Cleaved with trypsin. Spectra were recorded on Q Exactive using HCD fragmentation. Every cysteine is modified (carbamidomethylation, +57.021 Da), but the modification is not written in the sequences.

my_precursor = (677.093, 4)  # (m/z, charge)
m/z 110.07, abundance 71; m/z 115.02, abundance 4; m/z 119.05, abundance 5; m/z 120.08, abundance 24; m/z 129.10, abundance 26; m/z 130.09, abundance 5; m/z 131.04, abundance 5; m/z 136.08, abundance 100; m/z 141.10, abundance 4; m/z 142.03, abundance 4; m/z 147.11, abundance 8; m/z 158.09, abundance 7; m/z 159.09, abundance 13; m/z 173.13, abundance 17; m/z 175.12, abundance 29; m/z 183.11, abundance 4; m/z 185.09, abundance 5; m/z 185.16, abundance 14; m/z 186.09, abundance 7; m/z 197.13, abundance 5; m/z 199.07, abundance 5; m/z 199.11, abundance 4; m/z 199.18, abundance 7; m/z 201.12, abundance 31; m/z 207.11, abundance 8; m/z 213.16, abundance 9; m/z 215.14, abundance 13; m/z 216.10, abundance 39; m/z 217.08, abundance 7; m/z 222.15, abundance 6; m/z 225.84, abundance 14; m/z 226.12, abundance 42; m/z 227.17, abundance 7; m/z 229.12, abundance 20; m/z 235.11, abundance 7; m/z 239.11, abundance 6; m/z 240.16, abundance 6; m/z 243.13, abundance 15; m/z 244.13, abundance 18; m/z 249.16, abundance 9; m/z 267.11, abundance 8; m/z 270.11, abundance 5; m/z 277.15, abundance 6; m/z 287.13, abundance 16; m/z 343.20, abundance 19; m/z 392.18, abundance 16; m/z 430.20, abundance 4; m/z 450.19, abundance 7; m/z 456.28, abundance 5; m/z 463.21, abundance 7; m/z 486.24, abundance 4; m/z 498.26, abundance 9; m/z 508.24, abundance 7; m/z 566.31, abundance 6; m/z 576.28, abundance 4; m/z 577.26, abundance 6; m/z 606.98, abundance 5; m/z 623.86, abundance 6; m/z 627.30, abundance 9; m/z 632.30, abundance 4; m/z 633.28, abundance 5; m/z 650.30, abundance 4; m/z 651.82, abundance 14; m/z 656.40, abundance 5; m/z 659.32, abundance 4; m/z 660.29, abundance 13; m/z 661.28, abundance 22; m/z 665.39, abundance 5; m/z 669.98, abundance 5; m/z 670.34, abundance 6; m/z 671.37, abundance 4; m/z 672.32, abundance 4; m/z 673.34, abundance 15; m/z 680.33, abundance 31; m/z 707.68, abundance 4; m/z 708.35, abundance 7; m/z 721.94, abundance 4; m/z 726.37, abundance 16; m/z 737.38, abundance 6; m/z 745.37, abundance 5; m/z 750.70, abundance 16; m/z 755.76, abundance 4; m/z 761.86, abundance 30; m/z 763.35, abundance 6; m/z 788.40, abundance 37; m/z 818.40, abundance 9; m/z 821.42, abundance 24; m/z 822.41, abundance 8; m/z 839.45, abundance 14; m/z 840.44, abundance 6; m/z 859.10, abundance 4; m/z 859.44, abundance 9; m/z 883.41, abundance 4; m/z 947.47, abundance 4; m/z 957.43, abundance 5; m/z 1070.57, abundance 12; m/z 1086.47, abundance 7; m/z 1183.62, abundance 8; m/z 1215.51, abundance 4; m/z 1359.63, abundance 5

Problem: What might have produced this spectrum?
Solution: [+43.0058]-SLVIELDKELYGPDNHLVEWHR (0.85)

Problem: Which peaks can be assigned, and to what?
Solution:
175.12 → y1
498.26 → y3
627.30 → y4
726.37 → y5
839.45 → y6
651.82 → y10++
1359.63 → y11
680.33 → y11++
761.86 → y12++
508.24 → y12+++
818.40 → y13++
669.98 → y16+++
707.68 → y17+++
750.70 → y18+++
788.40 → y19+++
821.42 → y20+++
859.10 → y21+++
131.04 → b1
244.13 → b2
343.20 → b3
456.28 → b4
1070.57 → b9
158.09 → y1-NH3
708.35 → y5-H2O
226.12 → b2-H2O
185.16 → internal LV-CO
201.12 → internal LD-CO
213.16 → internal LV
215.14 → internal IE-CO
229.12 → internal LD
243.13 → internal IE
249.16 → internal LY-CO
270.11 → internal GPD
277.15 → internal LY
110.07 → imm H
136.08 → imm Y
159.09 → imm W
859.44 → y21+++ isotope

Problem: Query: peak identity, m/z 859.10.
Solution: The ion y21+++ accounts for m/z 859.10: the last 21 residues (LVIELDKELYGPDNHLVEWHR), charge 3+.